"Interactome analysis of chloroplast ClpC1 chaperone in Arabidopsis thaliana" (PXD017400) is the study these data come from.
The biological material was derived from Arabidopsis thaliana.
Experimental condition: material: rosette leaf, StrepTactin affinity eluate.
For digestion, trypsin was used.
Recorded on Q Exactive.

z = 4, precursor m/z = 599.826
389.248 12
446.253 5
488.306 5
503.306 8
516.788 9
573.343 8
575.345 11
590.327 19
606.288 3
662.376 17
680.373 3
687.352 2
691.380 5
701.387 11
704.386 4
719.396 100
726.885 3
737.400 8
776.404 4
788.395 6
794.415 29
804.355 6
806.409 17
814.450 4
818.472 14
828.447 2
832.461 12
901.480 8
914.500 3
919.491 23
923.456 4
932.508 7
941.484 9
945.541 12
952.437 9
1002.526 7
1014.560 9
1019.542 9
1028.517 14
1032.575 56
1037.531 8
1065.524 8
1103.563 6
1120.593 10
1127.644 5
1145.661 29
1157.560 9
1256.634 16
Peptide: TVDFKNTLLIMTSNVGSSVIEK
Estimated confidence: 99%
Lower-ranked matches: -
Chemical formula: C105H178N26O35S | Explained intensity: 62% | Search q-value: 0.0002 | Precursor neutral mass: 2395.275 Da | Stretches of unproven order: T1-T7, V19-K22
Peak labels:
389.248 12 unknown
446.253 5 unknown
488.306 5 y4
503.306 8 unknown
516.788 9 b9 2+
573.343 8 unknown
575.345 11 y5
590.327 19 unknown
606.288 3 unknown
662.376 17 y6
680.373 3 b12-H2O 2+
687.352 2 b6-H2O
691.380 5 unknown
701.387 11 y7-H2O
704.386 4 unknown
719.396 100 y7
726.885 3 unknown
737.400 8 unknown
776.404 4 unknown
788.395 6 b7-H2O
794.415 29 unknown
804.355 6 unknown
806.409 17 b7
814.450 4 unknown
818.472 14 y8
828.447 2 unknown
832.461 12 unknown
901.480 8 b8-H2O
914.500 3 y9-H2O
919.491 23 b8
923.456 4 unknown
932.508 7 y9
941.484 9 unknown
945.541 12 unknown
952.437 9 unknown
1002.526 7 unknown
1014.560 9 b9-H2O
1019.542 9 y10
1028.517 14 unknown
1032.575 56 b9
1037.531 8 unknown
1065.524 8 unknown
1103.563 6 y11-NH3
1120.593 10 y11
1127.644 5 b10-H2O
1145.661 29 b10
1157.560 9 unknown
1256.634 16 unknown
Probable second peptide in the scan: AYLPVVESFGFSSQLR (3+), giving y5 (590.327), y6 (737.400), y7 (794.415), y8 (941.484), y9 (1028.517), y10 (1157.560), y11 (1256.634)